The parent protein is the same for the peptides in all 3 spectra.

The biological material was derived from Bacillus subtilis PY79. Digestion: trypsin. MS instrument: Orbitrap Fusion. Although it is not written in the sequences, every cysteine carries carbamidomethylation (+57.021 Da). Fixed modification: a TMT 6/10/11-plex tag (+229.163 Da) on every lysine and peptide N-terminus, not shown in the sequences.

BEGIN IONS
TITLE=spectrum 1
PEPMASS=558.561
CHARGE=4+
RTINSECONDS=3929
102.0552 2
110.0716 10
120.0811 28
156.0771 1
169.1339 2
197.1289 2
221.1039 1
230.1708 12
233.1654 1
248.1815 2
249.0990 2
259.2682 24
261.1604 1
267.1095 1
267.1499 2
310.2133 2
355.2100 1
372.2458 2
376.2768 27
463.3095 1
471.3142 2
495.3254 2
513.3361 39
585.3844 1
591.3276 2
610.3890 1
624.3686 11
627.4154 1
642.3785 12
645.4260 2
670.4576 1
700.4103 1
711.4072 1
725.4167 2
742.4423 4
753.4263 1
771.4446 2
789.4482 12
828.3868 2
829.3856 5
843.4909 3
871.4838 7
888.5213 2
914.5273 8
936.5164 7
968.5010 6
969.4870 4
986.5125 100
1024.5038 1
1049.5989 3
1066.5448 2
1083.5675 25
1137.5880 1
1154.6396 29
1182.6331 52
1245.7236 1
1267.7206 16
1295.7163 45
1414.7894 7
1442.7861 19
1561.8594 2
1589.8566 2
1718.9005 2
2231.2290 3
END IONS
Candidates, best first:
1. AAVRDEDPVLFFEHK (prob. 99%)
Explained peaks:
* 986.51 = b7
* 1182.63 = b9
* 1295.72 = b10
* 513.34 = y2
* 1154.64 = a9
* 120.08 = imm(F)
* 376.28 = y1
* 1083.57 = b8
* 1442.79 = b11
* 1267.72 = a10
* 230.17 = cleaved tag
* 789.45 = y4
* 642.38 = y3
* 624.37 = y3-18
* 110.07 = imm(H)
* 936.52 = y5
* 1414.79 = a11
* 871.48 = b6
* 968.50 = b7-18
* 742.44 = b5
* 969.49 = b7-17
* 843.49 = a6
* 1049.60 = y6
* 2231.23 = p
* 725.42 = b5-17
* 197.13 = internal PV
* 495.33 = y2-18
* 169.13 = internal PV-28
* 771.44 = y4-18
* 372.25 = b2
* 471.31 = b3
* 1718.90 = b13
* 1561.86 = a12
* 102.06 = imm(E)
* 1589.86 = b12
* 310.21 = internal PVL
* 1066.54 = b8-17
* 249.10 = internal EH-18
* 610.39 = b4-17
* 233.17 = internal LF-28
* 267.11 = internal EH
* 627.42 = b4
* 1245.72 = y8
* 261.16 = internal LF

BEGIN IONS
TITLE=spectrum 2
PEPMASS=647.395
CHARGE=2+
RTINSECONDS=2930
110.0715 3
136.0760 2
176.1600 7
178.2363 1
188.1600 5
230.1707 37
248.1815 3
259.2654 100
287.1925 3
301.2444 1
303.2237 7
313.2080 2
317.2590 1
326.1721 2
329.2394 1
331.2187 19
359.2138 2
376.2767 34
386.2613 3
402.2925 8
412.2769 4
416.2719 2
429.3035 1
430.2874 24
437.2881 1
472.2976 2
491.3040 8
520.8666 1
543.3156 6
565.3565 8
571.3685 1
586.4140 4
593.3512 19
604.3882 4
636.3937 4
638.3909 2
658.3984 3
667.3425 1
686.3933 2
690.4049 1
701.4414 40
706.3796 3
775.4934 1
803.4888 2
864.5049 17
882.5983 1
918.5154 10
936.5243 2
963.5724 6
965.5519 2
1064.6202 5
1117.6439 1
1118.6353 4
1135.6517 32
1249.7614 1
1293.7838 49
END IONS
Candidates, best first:
1. TVYPLDK (prob. 99%)
Explained peaks:
* 1293.78 = p
* 701.44 = y4
* 230.17 = cleaved tag
* 376.28 = y1
* 430.29 = b2
* 331.22 = b1
* 593.35 = b3
* 864.50 = y5
* 918.52 = b6
* 491.30 = y2
* 565.36 = a3
* 402.29 = a2
* 303.22 = a1
* 963.57 = y6
* 604.39 = y3
* 412.28 = b2-18
* 136.08 = imm(Y)
* 326.17 = internal PLD
* 803.49 = b5
* 638.39 = p-18^2
* 775.49 = a5
* 690.40 = b4

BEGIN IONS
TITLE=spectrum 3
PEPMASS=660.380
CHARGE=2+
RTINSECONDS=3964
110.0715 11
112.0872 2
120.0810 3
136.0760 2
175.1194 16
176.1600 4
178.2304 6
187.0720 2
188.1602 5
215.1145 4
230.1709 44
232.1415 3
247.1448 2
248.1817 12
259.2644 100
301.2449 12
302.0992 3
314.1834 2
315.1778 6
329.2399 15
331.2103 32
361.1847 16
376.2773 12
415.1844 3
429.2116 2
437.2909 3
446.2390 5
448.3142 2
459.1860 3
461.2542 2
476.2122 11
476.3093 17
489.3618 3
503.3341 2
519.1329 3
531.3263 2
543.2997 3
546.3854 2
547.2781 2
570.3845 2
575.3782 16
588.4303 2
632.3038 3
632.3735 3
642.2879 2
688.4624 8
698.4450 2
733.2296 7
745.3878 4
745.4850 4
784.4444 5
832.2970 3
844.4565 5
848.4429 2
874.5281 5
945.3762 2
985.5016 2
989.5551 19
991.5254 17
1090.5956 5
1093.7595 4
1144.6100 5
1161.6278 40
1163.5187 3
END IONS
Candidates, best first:
1. VFVLGEDVGR (prob. 99%)
Explained peaks:
* 230.17 = cleaved tag
* 331.21 = y3
* 989.56 = b7
* 991.53 = y9
* 476.31 = b2
* 175.12 = y1
* 575.38 = b3
* 329.24 = b1
* 301.24 = a1
* 688.46 = b4
* 874.53 = b6
* 446.24 = y4
* 844.46 = y8
* 745.39 = y7
* 215.11 = y2-17
* 745.49 = b5
* 302.10 = internal GED
* 632.30 = y6
* 415.18 = internal LGED
* 232.14 = y2
* 120.08 = imm(F)
* 448.31 = a2
* 314.18 = y3-17
* 429.21 = y4-17
* 112.09 = imm(R-17)

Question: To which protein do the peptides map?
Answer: 2-oxoisovalerate dehydrogenase subunit beta (bfmBAB, P37941).

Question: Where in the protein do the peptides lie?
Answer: VFVLGEDVGR (24-33), AAVRDEDPVLFFEHK (160-174), TVYPLDK (238-244).

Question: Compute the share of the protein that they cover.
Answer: The coverage comes to 32 of 327 residues, or 10%.